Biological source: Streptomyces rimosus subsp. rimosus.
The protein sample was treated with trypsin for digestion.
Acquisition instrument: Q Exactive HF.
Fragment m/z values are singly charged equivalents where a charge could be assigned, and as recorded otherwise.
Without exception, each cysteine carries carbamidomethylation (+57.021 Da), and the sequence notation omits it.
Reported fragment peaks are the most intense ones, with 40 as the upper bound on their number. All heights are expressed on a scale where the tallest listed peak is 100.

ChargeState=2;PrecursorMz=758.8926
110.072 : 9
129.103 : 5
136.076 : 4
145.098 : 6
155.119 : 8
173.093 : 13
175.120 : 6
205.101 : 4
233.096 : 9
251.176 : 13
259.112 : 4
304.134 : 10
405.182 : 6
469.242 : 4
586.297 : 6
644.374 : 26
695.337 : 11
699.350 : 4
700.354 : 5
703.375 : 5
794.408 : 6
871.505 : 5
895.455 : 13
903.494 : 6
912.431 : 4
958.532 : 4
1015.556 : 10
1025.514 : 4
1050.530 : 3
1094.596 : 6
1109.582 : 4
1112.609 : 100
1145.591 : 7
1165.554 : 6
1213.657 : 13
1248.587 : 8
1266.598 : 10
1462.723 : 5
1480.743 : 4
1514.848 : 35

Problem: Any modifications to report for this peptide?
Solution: Negative.

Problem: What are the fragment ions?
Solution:
- y1+, 175.120
- y6+, 644.374
- y8+, 871.505
- y9+, 958.532
- y10+, 1015.556
- y11+, 1112.609
- y12+, 1213.657
- b2+, 173.093
- b3+, 304.134
- b4+, 405.182
- y11-H2O+, 1094.596
- a2+, 145.098
- internal-MT-CO, 205.101
- internal-MT, 233.096
- internal-PGSNL, 469.242

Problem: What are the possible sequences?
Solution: TAMTPGSNLPLTASR
Assignment confidence: secure, 99%

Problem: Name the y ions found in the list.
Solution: y1, y6, y8, y9, y10, y11 and y12.

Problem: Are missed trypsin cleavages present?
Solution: No missed sites.

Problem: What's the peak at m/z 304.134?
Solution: The identity of the m/z 304.134 peak is b3+: the first 3 residues (TAM), charge 1+.

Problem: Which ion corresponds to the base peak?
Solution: m/z 1112.609 corresponds to y11+, i.e. the last 11 residues (PGSNLPLTASR), charge 1+.